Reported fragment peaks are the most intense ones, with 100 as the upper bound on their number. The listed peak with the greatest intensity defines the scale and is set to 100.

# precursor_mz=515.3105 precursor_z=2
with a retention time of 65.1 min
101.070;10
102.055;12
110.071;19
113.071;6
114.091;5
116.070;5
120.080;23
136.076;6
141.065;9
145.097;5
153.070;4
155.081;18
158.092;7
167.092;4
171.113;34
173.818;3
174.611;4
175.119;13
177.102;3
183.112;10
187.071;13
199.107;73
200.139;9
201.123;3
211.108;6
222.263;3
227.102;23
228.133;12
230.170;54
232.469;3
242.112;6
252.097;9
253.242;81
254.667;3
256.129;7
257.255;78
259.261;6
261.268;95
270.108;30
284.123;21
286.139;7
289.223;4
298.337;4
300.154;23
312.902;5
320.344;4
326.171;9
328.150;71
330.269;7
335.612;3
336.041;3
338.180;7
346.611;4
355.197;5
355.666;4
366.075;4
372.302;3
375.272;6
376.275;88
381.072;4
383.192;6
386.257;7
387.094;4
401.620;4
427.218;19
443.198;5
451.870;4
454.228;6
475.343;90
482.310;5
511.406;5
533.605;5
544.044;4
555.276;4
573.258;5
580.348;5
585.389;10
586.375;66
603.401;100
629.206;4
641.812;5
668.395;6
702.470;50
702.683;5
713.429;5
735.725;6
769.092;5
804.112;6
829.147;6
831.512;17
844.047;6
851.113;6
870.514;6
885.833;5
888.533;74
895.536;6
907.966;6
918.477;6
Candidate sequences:
1. TPLDQVK[TMT6plex] (prob. 80%)
Precursor neutral mass: 1028.606 Da
Ions assigned: 101.07 imm Q, 171.11 a(2), 199.11 b(2), 230.17 cleaved tag, 326.17 int. PLD, 376.28 y(1), 427.22 b(4), 454.23 int. PLDQ, 475.34 y(2), 555.28 b(5), 585.39 y(3)-H2O, 586.38 y(3)-NH3, 603.40 y(3), 831.51 y(5)

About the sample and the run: The biological material was derived from Mytilus galloprovincialis. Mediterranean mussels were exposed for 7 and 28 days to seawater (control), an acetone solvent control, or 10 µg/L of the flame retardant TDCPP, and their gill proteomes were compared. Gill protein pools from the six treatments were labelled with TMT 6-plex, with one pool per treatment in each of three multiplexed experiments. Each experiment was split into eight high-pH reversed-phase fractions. The sample: run type: fraction series; material: gills; mixed conditions: control, solvent control (acetone) and TDCPP 10 µg/L at 7 and 28 days; extract: high pH reversed-phase peptide fraction; fraction: fraction 1. Proteolysis was carried out with trypsin. Spectra were acquired on LTQ Orbitrap Elite.